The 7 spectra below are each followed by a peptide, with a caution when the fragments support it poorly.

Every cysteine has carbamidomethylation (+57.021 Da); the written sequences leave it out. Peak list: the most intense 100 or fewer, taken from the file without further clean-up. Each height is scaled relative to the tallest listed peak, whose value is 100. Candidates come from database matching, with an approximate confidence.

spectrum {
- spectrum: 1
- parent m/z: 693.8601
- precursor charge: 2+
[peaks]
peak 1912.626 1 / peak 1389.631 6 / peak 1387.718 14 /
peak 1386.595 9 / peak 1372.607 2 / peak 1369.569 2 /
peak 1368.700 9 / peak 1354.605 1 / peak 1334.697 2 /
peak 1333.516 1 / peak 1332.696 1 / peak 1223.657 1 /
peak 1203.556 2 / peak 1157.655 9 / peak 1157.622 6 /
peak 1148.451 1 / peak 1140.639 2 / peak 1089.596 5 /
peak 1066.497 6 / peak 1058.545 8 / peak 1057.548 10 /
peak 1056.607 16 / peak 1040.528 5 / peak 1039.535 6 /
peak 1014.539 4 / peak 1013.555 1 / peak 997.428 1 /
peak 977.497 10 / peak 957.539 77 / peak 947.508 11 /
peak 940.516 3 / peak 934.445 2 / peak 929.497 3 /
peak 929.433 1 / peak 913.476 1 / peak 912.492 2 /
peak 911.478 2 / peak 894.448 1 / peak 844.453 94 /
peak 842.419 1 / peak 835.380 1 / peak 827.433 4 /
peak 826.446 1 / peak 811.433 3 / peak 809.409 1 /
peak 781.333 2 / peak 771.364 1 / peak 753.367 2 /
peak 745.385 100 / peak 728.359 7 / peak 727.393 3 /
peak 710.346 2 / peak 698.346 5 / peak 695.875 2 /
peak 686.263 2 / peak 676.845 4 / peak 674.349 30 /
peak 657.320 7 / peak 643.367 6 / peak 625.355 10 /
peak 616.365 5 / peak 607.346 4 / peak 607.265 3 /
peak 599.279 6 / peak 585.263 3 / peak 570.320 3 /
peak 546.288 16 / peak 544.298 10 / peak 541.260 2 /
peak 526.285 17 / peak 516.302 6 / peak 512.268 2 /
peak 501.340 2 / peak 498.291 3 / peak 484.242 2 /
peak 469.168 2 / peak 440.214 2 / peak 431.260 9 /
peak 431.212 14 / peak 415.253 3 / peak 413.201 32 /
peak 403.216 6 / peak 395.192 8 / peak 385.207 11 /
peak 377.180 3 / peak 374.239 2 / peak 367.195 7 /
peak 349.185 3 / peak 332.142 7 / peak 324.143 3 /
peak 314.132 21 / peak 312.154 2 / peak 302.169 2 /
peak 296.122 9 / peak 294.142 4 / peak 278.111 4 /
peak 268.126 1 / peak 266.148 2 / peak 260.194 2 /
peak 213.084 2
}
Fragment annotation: y(2) +LK 260.19, y(4) +QI 501.34, y(5) +D 616.37, y(8) +TTE 947.51, b(2) +[-18.0106]-ET 213.08, b(3) +V 312.15, b(4) +Q 440.21, b(5) +T 541.26, b(7) +TE 771.36, y(6)-18 727.39, y(8)-18 929.50, y(9)-18 1057.55, y(10)-17 1157.62, b(3)-18 294.14, b(9)-17 997.43, y(9)-18 isotope 1058.55
Call: [-18.0106]-ETVQTTEDQILK (30%); or something unlisted (70%)

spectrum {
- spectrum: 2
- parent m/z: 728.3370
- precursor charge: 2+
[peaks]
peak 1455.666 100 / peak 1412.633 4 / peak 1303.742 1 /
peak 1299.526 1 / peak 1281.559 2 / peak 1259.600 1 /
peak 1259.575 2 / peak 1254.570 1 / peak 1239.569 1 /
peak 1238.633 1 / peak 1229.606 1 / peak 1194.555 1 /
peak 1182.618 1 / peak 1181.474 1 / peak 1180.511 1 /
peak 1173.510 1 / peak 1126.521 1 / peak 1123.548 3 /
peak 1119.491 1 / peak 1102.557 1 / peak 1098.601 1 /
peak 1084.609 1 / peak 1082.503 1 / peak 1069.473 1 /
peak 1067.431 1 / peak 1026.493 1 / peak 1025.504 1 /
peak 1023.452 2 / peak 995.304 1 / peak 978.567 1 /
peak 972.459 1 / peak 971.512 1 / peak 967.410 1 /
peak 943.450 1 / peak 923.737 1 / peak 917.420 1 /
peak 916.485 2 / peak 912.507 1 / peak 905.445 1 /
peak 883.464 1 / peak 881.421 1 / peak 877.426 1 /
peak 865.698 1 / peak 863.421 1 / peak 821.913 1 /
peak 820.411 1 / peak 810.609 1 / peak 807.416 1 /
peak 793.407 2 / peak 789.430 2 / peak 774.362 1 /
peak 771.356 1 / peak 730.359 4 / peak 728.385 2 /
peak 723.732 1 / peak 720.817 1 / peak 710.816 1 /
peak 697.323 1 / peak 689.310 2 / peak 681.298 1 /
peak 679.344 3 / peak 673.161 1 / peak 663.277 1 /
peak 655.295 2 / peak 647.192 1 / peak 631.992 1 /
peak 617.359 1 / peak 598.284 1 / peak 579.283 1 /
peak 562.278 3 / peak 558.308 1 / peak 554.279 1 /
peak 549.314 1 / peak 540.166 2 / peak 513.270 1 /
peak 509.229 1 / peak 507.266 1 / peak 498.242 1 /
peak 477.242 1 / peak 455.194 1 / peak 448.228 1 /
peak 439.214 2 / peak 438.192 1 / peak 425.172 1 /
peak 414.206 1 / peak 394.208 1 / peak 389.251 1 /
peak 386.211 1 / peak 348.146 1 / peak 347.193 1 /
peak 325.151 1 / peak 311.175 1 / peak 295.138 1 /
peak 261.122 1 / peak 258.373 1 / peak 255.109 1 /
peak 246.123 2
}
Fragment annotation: no assignments
Call: no confident match

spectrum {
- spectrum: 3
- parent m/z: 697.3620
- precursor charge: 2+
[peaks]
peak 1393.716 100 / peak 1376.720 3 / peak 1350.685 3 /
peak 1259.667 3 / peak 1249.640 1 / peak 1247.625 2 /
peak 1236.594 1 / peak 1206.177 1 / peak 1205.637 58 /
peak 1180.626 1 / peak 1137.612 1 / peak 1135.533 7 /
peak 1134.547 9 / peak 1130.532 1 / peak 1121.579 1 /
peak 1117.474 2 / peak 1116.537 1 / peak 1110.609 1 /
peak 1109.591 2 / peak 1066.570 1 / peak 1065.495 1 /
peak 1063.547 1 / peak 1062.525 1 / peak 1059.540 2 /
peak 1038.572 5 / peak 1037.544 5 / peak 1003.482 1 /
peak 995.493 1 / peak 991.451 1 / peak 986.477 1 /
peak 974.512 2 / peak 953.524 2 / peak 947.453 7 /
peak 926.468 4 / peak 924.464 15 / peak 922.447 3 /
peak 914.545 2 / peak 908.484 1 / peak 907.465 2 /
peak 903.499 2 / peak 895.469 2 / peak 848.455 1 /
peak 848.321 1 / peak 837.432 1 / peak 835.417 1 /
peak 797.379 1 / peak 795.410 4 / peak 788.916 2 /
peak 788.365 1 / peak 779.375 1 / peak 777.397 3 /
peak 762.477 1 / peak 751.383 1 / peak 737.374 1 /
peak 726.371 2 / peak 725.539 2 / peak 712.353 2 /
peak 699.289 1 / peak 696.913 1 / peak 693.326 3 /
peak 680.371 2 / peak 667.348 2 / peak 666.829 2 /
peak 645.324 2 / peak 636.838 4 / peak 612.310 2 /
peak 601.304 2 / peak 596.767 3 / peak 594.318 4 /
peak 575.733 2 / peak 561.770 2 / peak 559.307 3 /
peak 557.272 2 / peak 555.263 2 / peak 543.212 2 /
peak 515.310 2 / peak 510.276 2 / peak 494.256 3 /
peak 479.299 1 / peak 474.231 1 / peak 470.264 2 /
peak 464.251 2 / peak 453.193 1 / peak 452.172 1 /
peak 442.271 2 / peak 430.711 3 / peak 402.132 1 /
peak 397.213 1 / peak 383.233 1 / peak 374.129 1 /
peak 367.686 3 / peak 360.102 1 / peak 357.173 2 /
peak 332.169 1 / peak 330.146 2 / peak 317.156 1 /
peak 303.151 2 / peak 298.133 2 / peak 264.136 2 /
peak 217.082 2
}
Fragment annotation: y(5) 559.31, y(8) +TLE[+21.9819] 924.46, y(9) +I 1037.54, y(11) +PA 1205.64, b(4) 357.17, b(5) +I 470.26, b(8) +TLE[+21.9819] 835.42, b(9) +S 922.45, b(11) +PD 1134.55, b(12) +I 1247.63, y(9)-18(2+) 510.28, y(11)-18(2+) 594.32, y(12)-17(2+) 645.32, b(11)-18 1116.54, p 1393.72, internal TLE[+21.9819]S 453.19
Call: STPAITLESPDIK, carrying a sodium ion in place of a proton (+21.982 Da) at an undetermined site (90%)
Organism: Homo sapiens

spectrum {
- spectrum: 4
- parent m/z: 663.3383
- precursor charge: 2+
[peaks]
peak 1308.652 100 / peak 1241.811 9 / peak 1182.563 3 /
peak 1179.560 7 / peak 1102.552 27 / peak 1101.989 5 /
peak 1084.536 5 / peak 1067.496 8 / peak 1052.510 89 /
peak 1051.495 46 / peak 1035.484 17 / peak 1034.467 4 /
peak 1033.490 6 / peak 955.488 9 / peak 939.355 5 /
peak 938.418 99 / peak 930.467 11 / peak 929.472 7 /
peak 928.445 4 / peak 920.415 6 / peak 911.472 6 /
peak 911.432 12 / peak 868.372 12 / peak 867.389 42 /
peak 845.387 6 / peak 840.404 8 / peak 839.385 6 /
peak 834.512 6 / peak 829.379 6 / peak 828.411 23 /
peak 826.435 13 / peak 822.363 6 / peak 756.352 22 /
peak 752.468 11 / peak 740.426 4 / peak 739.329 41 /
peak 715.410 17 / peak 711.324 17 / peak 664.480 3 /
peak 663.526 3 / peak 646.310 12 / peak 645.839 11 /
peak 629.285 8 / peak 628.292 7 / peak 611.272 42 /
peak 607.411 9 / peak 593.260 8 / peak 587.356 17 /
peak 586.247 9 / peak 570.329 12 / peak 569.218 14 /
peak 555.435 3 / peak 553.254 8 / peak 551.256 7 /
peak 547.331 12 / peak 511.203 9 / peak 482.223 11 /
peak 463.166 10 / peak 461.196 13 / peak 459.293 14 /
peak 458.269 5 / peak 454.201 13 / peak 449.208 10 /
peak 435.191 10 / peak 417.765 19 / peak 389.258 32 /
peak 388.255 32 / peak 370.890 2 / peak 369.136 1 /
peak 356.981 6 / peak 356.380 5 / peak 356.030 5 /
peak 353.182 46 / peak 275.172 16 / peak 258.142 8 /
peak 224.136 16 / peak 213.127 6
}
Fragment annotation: y(2) +QK 275.17, y(3) +L 388.26, y(4) +A 459.29, y(5) +Q 587.36, y(6) +Q 715.41, y(7) +E[-18.0106] 826.44, y(8) +E 955.49, y(9) +E 1084.54, b(5) 611.27, b(6) +Q 739.33, b(7) +Q 867.39, b(8) +A 938.42, b(9) +L 1051.50, b(10) +Q 1179.56, y(2)-17 258.14, y(5)-17 570.33, y(9)-17 1067.50, b(2)-18 224.14, b(3)-18 353.18, b(4)-18 482.22, b(5)-18 593.26, b(8)-18 920.42, b(9)-18 1033.49, b(9)-17 1034.47, a(7) 839.39
Call: QLEEE[-18.0106]QQALQK (75%); or QLE[-18.0106]EEQQALQK (10%); or QLEE[-18.0106]EQQALQK (5%); or something unlisted (10%)
The peaks do not settle the modification site.
Organism: Homo sapiens

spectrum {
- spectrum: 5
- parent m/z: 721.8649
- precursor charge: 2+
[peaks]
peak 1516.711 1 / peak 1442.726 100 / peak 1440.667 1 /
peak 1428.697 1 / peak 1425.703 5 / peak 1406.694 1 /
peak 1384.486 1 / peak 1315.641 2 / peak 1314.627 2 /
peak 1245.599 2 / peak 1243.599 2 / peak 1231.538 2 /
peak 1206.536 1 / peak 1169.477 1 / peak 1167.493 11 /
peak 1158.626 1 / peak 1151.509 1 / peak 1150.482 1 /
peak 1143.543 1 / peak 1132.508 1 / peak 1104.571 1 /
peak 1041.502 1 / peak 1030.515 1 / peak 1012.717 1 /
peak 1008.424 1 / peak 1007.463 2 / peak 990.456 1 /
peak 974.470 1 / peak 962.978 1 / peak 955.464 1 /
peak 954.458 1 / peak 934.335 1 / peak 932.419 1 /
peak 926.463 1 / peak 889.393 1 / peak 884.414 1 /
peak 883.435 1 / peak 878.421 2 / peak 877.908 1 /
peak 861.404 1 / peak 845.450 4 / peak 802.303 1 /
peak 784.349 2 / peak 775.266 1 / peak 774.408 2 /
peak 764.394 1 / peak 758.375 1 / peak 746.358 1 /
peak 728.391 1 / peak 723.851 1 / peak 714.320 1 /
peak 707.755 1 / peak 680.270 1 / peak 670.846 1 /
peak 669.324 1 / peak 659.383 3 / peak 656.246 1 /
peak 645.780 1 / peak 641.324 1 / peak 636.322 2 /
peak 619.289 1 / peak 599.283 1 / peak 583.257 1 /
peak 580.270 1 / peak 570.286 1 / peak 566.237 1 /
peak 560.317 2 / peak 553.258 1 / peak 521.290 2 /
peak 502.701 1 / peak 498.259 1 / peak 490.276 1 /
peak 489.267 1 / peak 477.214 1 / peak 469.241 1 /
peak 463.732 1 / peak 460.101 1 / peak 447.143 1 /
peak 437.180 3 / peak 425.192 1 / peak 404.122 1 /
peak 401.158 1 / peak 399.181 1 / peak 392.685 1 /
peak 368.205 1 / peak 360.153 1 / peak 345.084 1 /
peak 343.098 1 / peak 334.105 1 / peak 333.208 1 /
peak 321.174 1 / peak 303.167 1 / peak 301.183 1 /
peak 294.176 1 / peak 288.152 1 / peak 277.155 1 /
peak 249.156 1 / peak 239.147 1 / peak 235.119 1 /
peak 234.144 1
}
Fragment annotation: y(5) 560.32, y(6) +V 659.38, y(7) +D 774.41, y(8) +A 845.45, y(12) 1243.60, y(13) +A 1314.63, b(5) 469.24, b(7) +EA 669.32, b(8) +D 784.35, b(8)(2+) 392.69, b(9) +V 883.44, b(10) +A 954.46, b(11) +S 1041.50, y(11)-17 1143.54, b(6)-18 580.27, a(7) 641.32, a(10) 926.46, p 1442.73, b(10) isotope 955.46, y(13) isotope 1315.64
Call: KAT[-18.0106]DAEADVASLNR (15%); or KATD[-18.0106]AEADVASLNR (15%); or KATDAE[-18.0106]ADVASLNR (10%); or something unlisted (60%)
The peaks do not settle the modification site.

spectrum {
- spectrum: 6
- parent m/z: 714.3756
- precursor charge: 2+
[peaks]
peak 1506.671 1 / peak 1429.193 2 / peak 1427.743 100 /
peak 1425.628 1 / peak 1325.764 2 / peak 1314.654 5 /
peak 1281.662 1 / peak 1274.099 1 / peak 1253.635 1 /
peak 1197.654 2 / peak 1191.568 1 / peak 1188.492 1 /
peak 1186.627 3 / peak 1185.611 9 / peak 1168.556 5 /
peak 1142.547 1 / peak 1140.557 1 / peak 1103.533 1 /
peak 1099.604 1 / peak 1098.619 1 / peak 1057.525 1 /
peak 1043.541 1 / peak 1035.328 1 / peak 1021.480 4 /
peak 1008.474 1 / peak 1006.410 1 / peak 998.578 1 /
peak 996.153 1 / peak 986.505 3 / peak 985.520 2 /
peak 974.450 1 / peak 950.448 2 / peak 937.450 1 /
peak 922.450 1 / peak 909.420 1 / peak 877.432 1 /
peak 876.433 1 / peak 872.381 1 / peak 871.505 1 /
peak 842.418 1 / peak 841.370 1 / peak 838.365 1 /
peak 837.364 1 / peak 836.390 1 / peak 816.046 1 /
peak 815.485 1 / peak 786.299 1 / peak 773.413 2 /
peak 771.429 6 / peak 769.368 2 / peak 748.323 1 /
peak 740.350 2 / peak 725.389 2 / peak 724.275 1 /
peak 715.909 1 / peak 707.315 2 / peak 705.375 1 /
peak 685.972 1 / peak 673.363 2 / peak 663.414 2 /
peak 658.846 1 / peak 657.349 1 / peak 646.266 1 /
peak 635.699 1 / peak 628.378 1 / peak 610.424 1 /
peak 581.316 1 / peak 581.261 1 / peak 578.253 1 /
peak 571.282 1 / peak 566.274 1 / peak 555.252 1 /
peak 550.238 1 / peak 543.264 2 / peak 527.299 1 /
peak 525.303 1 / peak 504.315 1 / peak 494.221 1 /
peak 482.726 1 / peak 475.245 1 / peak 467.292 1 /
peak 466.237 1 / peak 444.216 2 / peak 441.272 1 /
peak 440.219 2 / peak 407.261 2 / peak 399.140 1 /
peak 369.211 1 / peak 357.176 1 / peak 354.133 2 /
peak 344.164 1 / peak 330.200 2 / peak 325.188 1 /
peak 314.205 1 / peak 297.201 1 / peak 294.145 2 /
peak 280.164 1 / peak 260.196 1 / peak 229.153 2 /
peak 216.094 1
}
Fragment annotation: y(2) +LK 260.20, y(3) +F 407.26, y(10) 1185.61, y(11) +E 1314.65, b(7) 837.36, b(8) +I 950.45, b(9) +A 1021.48, b(10) +F 1168.56, a(8) 922.45, a(10) 1140.56, p 1427.74
Call: IESLNEEIAFLK, carrying a sodium ion in place of a proton (+21.982 Da) at an undetermined site (40%); or something unlisted (60%)

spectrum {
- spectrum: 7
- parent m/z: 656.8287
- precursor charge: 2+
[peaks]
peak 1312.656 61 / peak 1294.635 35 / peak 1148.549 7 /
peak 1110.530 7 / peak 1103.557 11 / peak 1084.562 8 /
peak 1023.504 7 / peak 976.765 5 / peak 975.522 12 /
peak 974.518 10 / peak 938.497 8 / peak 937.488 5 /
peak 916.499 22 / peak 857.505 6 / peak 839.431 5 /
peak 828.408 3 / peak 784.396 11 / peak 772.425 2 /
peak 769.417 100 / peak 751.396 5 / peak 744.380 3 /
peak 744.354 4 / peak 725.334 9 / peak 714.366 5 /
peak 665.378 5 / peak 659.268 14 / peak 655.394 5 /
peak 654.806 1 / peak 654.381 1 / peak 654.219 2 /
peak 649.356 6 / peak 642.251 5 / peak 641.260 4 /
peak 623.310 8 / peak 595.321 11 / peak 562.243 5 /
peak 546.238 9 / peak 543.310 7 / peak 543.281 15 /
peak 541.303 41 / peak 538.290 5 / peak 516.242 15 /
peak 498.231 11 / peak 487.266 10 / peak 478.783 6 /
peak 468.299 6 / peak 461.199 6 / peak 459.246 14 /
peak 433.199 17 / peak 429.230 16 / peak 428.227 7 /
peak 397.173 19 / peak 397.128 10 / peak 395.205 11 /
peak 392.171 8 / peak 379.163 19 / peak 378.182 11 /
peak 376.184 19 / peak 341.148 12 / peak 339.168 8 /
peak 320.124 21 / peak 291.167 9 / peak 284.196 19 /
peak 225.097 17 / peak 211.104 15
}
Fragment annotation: y(3) +SGK 291.17, y(4) +H 428.23, y(5) +L 541.30, y(6) +L 654.38, y(7) +D 769.42, y(8) +F 916.50, y(9)(2+) +G 487.27, b(2) +IN[-17.0265] 211.10, b(4) +EG 397.17, b(6) +FD 659.27, y(7)-18 751.40, y(10)-18 1084.56, b(4)-18 379.16, b(6)-18 641.26, b(6)-17 642.25, b(11)-18 1148.55, p 1312.66, internal GFD 320.12, internal LHSG 395.21
Call: IN[-17.0265]EGFDLLHSGK (75%); or something unlisted (25%)

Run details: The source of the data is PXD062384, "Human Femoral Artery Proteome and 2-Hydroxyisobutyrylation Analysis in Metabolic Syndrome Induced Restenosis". The specimen is from Homo sapiens. Proteolysis was carried out with trypsin. Measured on timsTOF Pro. Multiply charged fragments may be listed at their singly charged m/z, since the data were charge-deconvoluted.